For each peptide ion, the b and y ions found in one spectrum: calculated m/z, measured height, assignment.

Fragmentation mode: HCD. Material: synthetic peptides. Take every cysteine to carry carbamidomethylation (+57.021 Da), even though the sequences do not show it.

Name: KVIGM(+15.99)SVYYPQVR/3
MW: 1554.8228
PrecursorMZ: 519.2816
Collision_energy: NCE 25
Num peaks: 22
175.1190 3 y(1)+
228.1707 1 b(2)+
250.1530 26 y(4)++
273.1594 2 b(5)++
274.1874 1 y(2)+
316.6754 4 b(6)++
331.6847 14 y(5)++
341.2547 5 b(3)+
366.2097 7 b(7)++
398.2762 1 b(4)+
402.2459 4 y(3)+
413.2163 4 y(6)++
447.7413 4 b(8)++
499.2987 100 y(4)+
529.2729 3 b(9)++
545.3116 7 b(5)+
632.3436 19 b(6)+
662.3621 28 y(5)+
731.4120 26 b(7)+
825.4254 56 y(6)+
894.4753 27 b(8)+
1057.5387 4 b(9)+

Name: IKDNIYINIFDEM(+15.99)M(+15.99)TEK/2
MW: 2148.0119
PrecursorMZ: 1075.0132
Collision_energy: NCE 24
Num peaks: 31
147.1128 5 y(1)+
242.1863 13 b(2)+
357.2133 16 b(3)+
377.2031 7 y(3)+
471.2562 20 b(4)+
524.2385 4 y(4)+
584.3402 54 b(5)+
671.2739 10 y(5)+
747.4036 43 b(6)+
800.3165 38 y(6)+
860.4876 83 b(7)+
886.9153 3 b(14)++
915.3434 23 y(7)+
937.4391 4 b(15)++
954.4237 5 y(15)++
974.5306 24 b(8)+
1001.9604 23 b(16)++
1018.4712 24 y(16)++
1062.4119 78 y(8)+
1087.6146 53 b(9)+
1175.4958 24 y(9)+
1234.6830 27 b(10)+
1289.5388 100 y(10)+
1349.7100 43 b(11)+
1402.6229 51 y(11)+
1478.7526 9 b(12)+
1565.6862 93 y(12)+
1625.7880 5 b(13)+
1678.7703 9 y(13)+
1792.8132 9 y(14)+
1907.8401 17 y(15)+

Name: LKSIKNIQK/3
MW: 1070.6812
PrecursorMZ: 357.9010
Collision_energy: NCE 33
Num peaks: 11
147.1128 100 y(1)+
242.1863 31 b(2)+
275.1714 25 y(2)+
315.7003 11 y(5)++
329.2183 31 b(3)+
388.2554 22 y(3)+
415.7584 11 y(7)++
479.8058 15 y(8)++
502.2984 43 y(4)+
630.3933 55 y(5)+
830.5094 19 y(7)+

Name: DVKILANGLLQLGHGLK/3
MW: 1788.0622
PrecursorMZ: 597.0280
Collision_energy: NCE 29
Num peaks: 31
147.1128 53 y(1)+
215.1026 20 b(2)+
260.1969 13 y(2)+
317.2183 20 y(3)+
343.1976 7 b(3)+
376.7243 13 y(7)++
377.7265 7 b(7)++
406.2372 47 b(8)++
433.2664 47 y(8)++
454.2773 13 y(4)+
456.2816 33 b(4)+
462.7793 13 b(9)++
489.8084 13 y(9)++
511.2987 73 y(5)+
518.3191 13 y(10)++
519.3213 13 b(10)++
569.3657 13 b(5)+
575.3406 20 y(11)++
583.3506 7 b(11)++
610.8591 33 y(12)++
624.3828 80 y(6)+
640.4028 13 b(6)+
667.4012 60 y(13)++
723.9432 80 y(14)++
752.4413 100 y(7)+
787.9907 60 y(15)++
811.4672 100 b(8)+
821.9856 7 b(16)++
865.5254 80 y(8)+
924.5513 40 b(9)+
1037.6354 13 b(10)+

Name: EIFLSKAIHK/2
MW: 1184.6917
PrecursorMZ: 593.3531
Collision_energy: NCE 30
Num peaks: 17
147.1128 58 y(1)+
243.1339 67 b(2)+
284.1717 42 y(2)+
390.2024 42 b(3)+
397.2558 8 y(3)+
398.7556 12 y(7)++
468.2929 17 y(4)+
472.2898 100 y(8)++
520.3004 12 b(9)++
528.8318 17 y(9)++
596.3879 17 y(5)+
683.4199 67 y(6)+
789.4505 12 b(7)+
796.5040 50 y(7)+
902.5346 8 b(8)+
943.5724 71 y(8)+
1039.5935 12 b(9)+

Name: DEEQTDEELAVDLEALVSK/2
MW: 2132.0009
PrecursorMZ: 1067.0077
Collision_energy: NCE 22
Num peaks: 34
147.1128 4 y(1)+
234.1448 41 y(2)+
245.0768 7 b(2)+
333.2133 30 y(3)+
374.1194 13 b(3)+
446.2973 17 y(4)+
502.1780 20 b(4)+
517.3344 22 y(5)+
603.2256 24 b(5)+
646.3770 15 y(6)+
718.2526 13 b(6)+
759.4611 13 y(7)+
847.2952 20 b(7)+
874.4880 91 y(8)+
880.4517 26 y(16)++
944.9730 24 y(17)++
973.5565 70 y(9)+
976.3378 33 b(8)+
1044.5935 100 y(10)+
1089.4219 43 b(9)+
1157.6776 57 y(11)+
1160.4590 46 b(10)+
1259.5273 41 b(11)+
1286.7202 35 y(12)+
1374.5543 6 b(12)+
1415.7628 22 y(13)+
1487.6384 6 b(13)+
1530.7898 31 y(14)+
1616.6810 7 b(14)+
1631.8374 35 y(15)+
1687.7181 7 b(15)+
1759.8960 4 y(16)+
1800.8021 13 b(16)+
1899.8706 13 b(17)+

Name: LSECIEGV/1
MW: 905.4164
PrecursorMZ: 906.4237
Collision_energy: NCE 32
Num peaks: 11
118.0863 5 y(1)+
175.1077 3 y(2)+
201.1234 31 b(2)+
304.1503 9 y(3)+
330.1660 33 b(3)+
417.2344 7 y(4)+
490.1966 100 b(4)+
577.2650 8 y(5)+
603.2807 16 b(5)+
732.3232 6 b(6)+
789.3447 3 b(7)+

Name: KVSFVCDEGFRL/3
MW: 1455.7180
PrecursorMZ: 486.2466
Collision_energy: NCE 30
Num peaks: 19
132.1019 6 y(1)+
218.1394 1 y(3)++
228.1707 7 b(2)+
246.6501 2 y(4)++
281.1734 4 b(5)++
288.2030 10 y(2)+
315.2027 6 b(3)+
361.1887 4 b(6)++
435.2714 16 y(3)+
448.7002 16 y(7)++
462.2711 53 b(4)+
492.2929 100 y(4)+
498.2344 2 y(8)++
561.3395 51 b(5)+
621.3355 35 y(5)+
721.3702 5 b(6)+
736.3624 45 y(6)+
836.3971 12 b(7)+
896.3931 13 y(7)+

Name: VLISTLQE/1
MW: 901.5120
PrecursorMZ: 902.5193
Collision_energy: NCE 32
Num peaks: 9
213.1598 100 b(2)+
276.1190 47 y(2)+
326.2438 63 b(3)+
389.2031 18 y(3)+
413.2758 12 b(4)+
490.2508 6 y(4)+
514.3235 33 b(5)+
577.2828 6 y(5)+
627.4076 9 b(6)+

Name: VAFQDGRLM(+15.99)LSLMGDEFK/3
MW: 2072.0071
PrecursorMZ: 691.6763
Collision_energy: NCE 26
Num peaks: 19
147.1128 7 y(1)+
171.1128 29 b(2)+
294.1812 9 y(2)+
318.1812 7 b(3)+
423.2238 3 y(3)+
517.7581 9 b(9)++
561.2667 3 b(5)+
574.3000 9 b(10)++
595.2722 13 y(5)+
617.8161 3 b(11)++
726.3127 16 y(6)+
756.8811 29 y(13)++
814.3945 84 y(14)++
839.3968 10 y(7)+
878.4238 69 y(15)++
926.4288 13 y(8)+
951.9581 100 y(16)++
987.4766 38 y(17)++
1039.5128 12 y(9)+

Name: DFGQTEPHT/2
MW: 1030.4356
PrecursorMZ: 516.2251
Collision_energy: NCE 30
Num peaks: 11
120.0655 59 y(1)+
257.1244 10 y(2)+
263.1026 44 b(2)+
320.1241 9 b(3)+
354.1772 77 y(3)+
356.6667 4 y(6)++
448.1827 3 b(4)+
483.2198 10 y(4)+
584.2675 44 y(5)+
712.3260 6 y(6)+
769.3475 100 y(7)+

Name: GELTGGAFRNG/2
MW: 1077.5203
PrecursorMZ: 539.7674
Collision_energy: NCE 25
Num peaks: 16
187.0713 31 b(2)+
190.0822 3 y(2)+
300.1554 24 b(3)+
346.1833 7 y(3)+
390.1934 8 y(8)++
401.2031 26 b(4)+
446.7354 21 y(9)++
458.2245 6 b(5)+
493.2518 18 y(4)+
564.2889 7 y(5)+
586.2831 3 b(7)+
621.3104 32 y(6)+
678.3318 100 y(7)+
779.3795 92 y(8)+
889.4526 4 b(9)+
892.4636 17 y(9)+

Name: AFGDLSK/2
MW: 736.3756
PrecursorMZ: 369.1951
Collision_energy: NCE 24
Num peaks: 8
147.1128 5 y(1)+
219.1128 9 b(2)+
234.1448 13 y(2)+
333.6765 10 y(6)++
347.2289 13 y(3)+
462.2558 4 y(4)+
519.2773 100 y(5)+
666.3457 27 y(6)+